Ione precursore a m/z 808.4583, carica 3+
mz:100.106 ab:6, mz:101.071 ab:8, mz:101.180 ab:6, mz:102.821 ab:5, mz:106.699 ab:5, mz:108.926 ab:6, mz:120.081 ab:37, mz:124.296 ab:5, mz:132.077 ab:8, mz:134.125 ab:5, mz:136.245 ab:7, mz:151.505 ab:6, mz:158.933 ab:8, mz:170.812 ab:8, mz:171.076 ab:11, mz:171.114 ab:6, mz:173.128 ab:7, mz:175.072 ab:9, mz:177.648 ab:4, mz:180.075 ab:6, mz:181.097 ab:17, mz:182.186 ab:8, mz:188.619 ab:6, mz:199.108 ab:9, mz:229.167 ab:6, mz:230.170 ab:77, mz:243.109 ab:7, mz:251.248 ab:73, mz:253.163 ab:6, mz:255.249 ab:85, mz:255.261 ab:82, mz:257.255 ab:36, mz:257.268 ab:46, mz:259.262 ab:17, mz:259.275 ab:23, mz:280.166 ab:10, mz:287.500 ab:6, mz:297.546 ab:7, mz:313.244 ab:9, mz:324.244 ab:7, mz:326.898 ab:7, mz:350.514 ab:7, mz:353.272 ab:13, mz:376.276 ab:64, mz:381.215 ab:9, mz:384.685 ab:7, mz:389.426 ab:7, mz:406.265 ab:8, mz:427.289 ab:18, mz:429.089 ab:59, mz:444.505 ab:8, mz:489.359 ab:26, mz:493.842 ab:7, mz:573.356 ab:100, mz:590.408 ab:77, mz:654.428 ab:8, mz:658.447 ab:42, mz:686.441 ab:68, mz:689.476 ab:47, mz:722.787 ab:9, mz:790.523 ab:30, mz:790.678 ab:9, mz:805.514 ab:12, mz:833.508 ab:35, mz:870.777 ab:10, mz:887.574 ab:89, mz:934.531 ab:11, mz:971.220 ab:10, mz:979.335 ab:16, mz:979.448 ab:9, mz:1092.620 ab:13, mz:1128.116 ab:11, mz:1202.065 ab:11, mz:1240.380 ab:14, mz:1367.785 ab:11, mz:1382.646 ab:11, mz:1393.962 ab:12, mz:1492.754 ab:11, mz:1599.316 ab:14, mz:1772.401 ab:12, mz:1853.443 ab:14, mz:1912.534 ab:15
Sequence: K(tmt)SQIFSTASDNQPTVTIK(tmt) - confident
Modifications: a TMT 6/10/11-plex tag on K1 and a TMT 6/10/11-plex tag on K18 | Precursor mass error: +2.4 ppm | Intensity explained: 45% | Cleavages seen: 10 of 17 | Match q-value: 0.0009 | From protein: Endoplasmic reticulum chaperone BIP (A0A3Q2EDD4) | Position in protein: 445-462 | Organism: Cyprinodon variegatus | Neutral mass: 2422.353 Da
Peak annotations:
b3 573.36
y6 887.57
tag ion 230.17
y3 590.41
b4 686.44
y1 376.28
y4 689.48
a4 658.45
imm(F) 120.08
b5 833.51
y5 790.52
y2 489.36
b2-H2O 427.29
b8 1092.62
a5 805.51
imm(Q) 101.07

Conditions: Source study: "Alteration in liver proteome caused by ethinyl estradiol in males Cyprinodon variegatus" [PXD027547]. The sample originates from Cyprinodon variegatus. The protease used was trypsin. Instrument: LTQ Orbitrap Elite.